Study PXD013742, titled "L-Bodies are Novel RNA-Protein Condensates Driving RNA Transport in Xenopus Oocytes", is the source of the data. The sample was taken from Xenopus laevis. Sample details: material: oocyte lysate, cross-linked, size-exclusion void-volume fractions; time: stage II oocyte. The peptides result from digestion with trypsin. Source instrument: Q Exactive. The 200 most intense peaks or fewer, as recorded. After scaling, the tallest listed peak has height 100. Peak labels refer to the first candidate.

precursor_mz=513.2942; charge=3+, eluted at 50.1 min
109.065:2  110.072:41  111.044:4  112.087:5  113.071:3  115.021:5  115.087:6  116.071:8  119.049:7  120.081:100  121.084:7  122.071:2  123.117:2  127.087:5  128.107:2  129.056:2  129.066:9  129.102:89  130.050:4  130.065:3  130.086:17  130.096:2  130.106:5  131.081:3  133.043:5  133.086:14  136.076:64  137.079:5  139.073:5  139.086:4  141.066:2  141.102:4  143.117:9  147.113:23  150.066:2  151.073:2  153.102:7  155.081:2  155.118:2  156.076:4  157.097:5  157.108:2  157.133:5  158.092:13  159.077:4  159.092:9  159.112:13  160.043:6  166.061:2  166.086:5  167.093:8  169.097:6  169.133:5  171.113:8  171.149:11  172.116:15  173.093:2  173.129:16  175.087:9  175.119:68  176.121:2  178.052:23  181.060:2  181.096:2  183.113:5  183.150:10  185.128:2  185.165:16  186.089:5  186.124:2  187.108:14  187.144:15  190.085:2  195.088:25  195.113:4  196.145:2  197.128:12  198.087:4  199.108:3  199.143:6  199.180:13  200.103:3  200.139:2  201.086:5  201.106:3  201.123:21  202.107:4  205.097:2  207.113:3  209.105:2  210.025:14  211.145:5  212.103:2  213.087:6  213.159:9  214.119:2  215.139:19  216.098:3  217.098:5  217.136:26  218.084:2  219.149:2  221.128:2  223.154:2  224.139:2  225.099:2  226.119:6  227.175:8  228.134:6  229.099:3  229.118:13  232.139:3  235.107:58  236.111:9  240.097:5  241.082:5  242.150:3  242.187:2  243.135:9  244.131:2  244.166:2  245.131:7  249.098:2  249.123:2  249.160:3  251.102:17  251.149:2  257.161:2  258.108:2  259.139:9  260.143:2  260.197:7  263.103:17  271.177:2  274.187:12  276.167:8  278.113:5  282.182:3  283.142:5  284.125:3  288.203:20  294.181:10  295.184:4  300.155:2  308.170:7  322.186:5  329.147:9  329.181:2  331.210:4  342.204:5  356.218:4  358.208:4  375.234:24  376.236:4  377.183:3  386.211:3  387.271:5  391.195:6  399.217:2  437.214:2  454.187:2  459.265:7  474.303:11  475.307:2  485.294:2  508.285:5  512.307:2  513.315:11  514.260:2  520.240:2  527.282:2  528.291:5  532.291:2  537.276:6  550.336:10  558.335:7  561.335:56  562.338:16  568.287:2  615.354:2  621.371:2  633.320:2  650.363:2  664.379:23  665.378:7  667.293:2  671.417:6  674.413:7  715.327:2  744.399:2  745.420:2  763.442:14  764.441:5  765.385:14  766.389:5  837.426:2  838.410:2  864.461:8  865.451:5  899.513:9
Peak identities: 175.12 is y1, 561.34 is y5, 110.07 is Imm-H, 375.23 is y3, 201.12 is b2, 173.13 is a2, 562.34 is y5+i, 765.39 is b7, 158.09 is y1-NH3, 474.30 is y4, 259.14 is y2-NH3, 864.46 is b8, 276.17 is y2, 674.41 is y6, 537.28 is b5, 766.39 is b7+i, 112.09 is Imm-R-NH3, 183.11 is b2-H2O, 322.19 is int(HAL), 376.24 is y3+i, 358.21 is y3-NH3, 176.12 is y1+i, 300.16 is int(ALD), 157.11 is y1-H2O, 437.21 is int(HALD), 475.31 is y4+i, 650.36 is b6, 260.14 is y2-NH3+i, 329.18 is b3
Candidates:
- SLQHALDVISVVTR - 0.99
Modifications: none
Chemical formula: C67H116N20O21
Precursor error: -1.1 ppm
Intensity explained: 22%
Neutral mass: 1536.861 Da
Residues the ladder does not order: S1-L2, H4-A5